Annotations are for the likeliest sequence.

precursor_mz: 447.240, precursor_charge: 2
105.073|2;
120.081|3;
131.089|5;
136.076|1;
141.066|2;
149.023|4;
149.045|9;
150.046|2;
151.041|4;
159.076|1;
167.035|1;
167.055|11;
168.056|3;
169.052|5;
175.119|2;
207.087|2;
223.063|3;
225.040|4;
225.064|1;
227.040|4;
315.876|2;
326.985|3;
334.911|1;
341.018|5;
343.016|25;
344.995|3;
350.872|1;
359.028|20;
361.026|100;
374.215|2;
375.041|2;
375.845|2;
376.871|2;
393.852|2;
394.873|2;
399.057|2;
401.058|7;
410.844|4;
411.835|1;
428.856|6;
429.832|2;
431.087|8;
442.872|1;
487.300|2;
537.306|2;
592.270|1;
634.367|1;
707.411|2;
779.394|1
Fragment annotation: 707.411 (y6), 537.306 (y4), 159.076 (a2), 136.076 (immonium Y)
Rank 1: ADGINYIK
Probability correct: 90%
PTMs: none
Molecular formula: C40H64N10O13
Explained intensity: 2%
Bonds covered: 2 of 7
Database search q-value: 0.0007

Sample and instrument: The biological source of the sample is Streptococcus pneumoniae D39. Experimental condition: strain: D39; material: cell lysate; medium: C+Y medium; time: exponential phase (OD600 0.2); extract: GFP-Trap pull-down. Proteolysis: trypsin. Mass spectrometer used: Orbitrap Exploris 480.